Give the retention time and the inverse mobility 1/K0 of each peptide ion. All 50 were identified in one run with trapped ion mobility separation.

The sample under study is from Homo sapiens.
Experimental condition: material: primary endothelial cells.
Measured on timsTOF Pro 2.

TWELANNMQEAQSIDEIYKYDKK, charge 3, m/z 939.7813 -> 1/K0 1.006, RT 43.4 min
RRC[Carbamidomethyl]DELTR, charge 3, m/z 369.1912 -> 1/K0 0.705, RT 5.8 min
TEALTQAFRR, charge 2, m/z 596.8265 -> 1/K0 0.928, RT 17.7 min
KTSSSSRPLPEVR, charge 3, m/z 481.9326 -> 1/K0 0.824, RT 9.4 min
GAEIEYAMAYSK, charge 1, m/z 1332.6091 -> 1/K0 1.550, RT 26.3 min
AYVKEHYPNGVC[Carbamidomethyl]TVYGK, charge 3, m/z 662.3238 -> 1/K0 0.857, RT 16.2 min
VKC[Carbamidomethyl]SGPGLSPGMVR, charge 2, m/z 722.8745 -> 1/K0 0.983, RT 17.0 min
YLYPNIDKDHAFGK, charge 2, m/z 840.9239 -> 1/K0 1.058, RT 25.1 min
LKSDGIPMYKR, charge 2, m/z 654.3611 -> 1/K0 0.952, RT 13.8 min
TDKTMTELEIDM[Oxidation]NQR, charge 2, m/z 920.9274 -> 1/K0 1.100, RT 32.1 min
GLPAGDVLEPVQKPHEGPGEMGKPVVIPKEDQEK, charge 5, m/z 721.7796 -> 1/K0 1.014, RT 31.2 min
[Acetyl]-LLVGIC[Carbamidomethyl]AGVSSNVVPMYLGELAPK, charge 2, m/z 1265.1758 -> 1/K0 1.329, RT 53.9 min
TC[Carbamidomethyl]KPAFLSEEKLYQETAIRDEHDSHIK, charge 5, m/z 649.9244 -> 1/K0 0.891, RT 27.0 min
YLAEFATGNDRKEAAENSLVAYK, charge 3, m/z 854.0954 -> 1/K0 1.041, RT 29.6 min
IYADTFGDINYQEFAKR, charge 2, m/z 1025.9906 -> 1/K0 1.213, RT 41.3 min
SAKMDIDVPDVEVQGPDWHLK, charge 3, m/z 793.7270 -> 1/K0 0.956, RT 45.1 min
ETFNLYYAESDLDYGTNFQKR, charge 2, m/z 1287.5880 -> 1/K0 1.317, RT 46.9 min
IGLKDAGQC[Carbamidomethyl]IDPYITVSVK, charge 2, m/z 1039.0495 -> 1/K0 1.188, RT 43.0 min
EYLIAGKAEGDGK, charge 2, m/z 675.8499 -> 1/K0 0.993, RT 13.7 min
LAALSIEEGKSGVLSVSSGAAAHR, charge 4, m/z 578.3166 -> 1/K0 0.903, RT 33.2 min
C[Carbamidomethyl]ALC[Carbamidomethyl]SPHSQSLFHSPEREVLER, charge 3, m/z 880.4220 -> 1/K0 0.971, RT 25.0 min
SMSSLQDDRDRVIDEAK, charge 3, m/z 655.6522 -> 1/K0 0.882, RT 18.9 min
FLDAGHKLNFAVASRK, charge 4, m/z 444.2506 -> 1/K0 0.763, RT 24.6 min
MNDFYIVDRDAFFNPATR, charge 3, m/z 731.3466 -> 1/K0 0.883, RT 50.1 min
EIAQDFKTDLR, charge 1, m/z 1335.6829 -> 1/K0 1.537, RT 21.8 min
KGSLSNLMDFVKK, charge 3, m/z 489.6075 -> 1/K0 0.748, RT 34.7 min
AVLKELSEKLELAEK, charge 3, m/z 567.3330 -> 1/K0 0.830, RT 34.9 min
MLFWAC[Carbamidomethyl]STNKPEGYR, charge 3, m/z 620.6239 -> 1/K0 0.842, RT 34.6 min
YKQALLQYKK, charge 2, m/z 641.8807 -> 1/K0 0.941, RT 11.5 min
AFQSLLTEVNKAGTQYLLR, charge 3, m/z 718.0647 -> 1/K0 0.971, RT 54.2 min
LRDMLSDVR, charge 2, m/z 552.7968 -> 1/K0 0.901, RT 19.6 min
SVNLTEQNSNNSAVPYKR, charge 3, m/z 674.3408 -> 1/K0 0.873, RT 15.9 min
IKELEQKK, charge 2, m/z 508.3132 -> 1/K0 0.840, RT 5.9 min
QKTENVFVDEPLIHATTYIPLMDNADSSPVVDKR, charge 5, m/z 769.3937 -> 1/K0 1.019, RT 54.4 min
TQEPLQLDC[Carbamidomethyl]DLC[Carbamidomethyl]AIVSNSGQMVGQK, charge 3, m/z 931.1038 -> 1/K0 1.095, RT 55.8 min
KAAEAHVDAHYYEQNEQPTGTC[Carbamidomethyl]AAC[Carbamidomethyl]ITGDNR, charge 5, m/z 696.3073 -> 1/K0 0.952, RT 17.5 min
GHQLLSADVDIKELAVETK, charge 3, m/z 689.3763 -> 1/K0 0.941, RT 39.6 min
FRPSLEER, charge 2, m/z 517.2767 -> 1/K0 0.851, RT 12.9 min
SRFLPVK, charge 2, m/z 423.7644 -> 1/K0 0.780, RT 15.4 min
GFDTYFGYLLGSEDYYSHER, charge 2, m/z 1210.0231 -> 1/K0 1.309, RT 57.7 min
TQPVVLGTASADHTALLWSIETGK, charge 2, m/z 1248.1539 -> 1/K0 1.383, RT 51.6 min
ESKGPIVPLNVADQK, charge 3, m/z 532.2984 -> 1/K0 0.745, RT 26.6 min
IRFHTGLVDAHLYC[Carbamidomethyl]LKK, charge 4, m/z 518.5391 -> 1/K0 0.827, RT 28.6 min
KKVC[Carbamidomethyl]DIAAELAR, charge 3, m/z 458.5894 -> 1/K0 0.724, RT 19.3 min
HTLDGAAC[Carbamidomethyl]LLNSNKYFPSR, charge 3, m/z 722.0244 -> 1/K0 0.959, RT 36.2 min
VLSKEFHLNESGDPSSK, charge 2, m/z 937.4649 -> 1/K0 1.117, RT 17.0 min
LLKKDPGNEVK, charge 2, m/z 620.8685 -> 1/K0 0.920, RT 7.1 min
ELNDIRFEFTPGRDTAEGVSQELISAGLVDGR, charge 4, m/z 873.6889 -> 1/K0 1.053, RT 55.7 min
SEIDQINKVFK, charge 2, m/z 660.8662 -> 1/K0 0.963, RT 30.0 min
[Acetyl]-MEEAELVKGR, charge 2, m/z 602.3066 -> 1/K0 0.912, RT 25.3 min